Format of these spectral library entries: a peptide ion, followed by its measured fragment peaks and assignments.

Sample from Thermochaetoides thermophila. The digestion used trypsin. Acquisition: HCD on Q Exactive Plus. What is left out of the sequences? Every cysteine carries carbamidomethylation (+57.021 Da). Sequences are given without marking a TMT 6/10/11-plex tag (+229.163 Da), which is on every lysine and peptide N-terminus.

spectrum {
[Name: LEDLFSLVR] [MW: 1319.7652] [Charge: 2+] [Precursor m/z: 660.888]
|m/e|RA|Annotation|
|---|---|---|
|376.275|100||
|473.327|71||
|489.359|56||
|120.080|52|imm F|
|587.322|50|b3|
|789.417|49||
|230.170|44|tag ion|
|971.523|44||
|1165.653|41||
|617.417|39||
|989.531|38||
|1164.647|38||
|734.454|36|y6|
|745.477|32||
|175.119|29|y1|
|1163.646|29||
|771.406|27||
|248.180|27||
|688.370|26||
|934.507|23|b6|
|136.075|22||
|728.450|22||
|365.238|19||
|978.522|18|y8|
|902.504|18||
|173.472|18||
|104.053|17||
|700.406|17|b4|
|237.167|17||
|1047.592|16|b7|
|639.300|16||
|1102.561|15||
|752.384|15||
|476.281|15||
|858.558|14||
|600.391|14||
|173.462|14||
|680.364|13||
|386.207|12||
|1091.604|12||
}
P(correct): 99%

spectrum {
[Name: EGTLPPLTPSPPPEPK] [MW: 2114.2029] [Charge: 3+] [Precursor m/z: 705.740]
|m/e|RA|Annotation|
|---|---|---|
|630.365|100|b4|
|447.267|77|y6^2|
|398.741|73|y5^2|
|812.377|71||
|473.327|59|y2|
|796.476|53|y5|
|699.423|47|y4|
|768.861|43||
|376.274|41|y1|
|248.180|37||
|230.170|31|tag ion|
|900.461|29||
|893.529|29|y6|
|594.297|28||
|817.425|25||
|517.280|23|b3|
|1038.604|22|b8|
|550.782|21||
|871.393|21||
|937.555|17|b7|
|602.372|17|y3|
|916.494|17||
|149.557|17||
|362.133|15||
|654.365|15||
|364.212|15||
|752.266|15||
|110.071|14||
|120.081|14||
|645.295|12||
|136.075|12||
|676.329|12||
|660.287|12||
|609.307|12||
|675.827|12||
|175.119|11||
|835.940|11||
|727.418|11|b5|
|756.379|10||
|803.373|10||
}
P(correct): 99%

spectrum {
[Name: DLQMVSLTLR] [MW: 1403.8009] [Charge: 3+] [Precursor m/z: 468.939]
|m/e|RA|Annotation|
|---|---|---|
|586.339|100|b3|
|589.365|92|y5|
|717.379|43|b4|
|458.280|27|b2|
|475.306|25||
|688.434|25|y6|
|104.053|18|imm M|
|389.250|15|y3|
|502.334|13|y4|
|345.196|13|b1|
|175.118|13|y1|
|819.474|12|y7|
|558.344|10|a3|
|689.383|8|a4|
|173.128|6|SL-28 internal|
|700.352|6|b4-17|
|430.285|5|a2|
|173.466|5||
|271.176|5|y2-17|
|585.336|4||
|372.223|4|y3-17|
|187.144|4|LT-28 internal|
|215.138|4|LT internal|
|571.354|4|y5-18|
|672.358|4||
|288.202|4|y2|
|302.170|4|SLT internal|
|201.123|4|SL internal|
|203.121|3||
|293.672|3||
|284.160|3|SLT-18 internal|
|885.469|3|b6-18|
|670.424|2|y6-18|
|158.092|2|y1-17|
|612.353|2||
|545.339|2||
|572.339|2|y5-17|
|569.312|2|b3-17|
|816.450|2|b5|
|716.377|2||
}
P(correct): 99%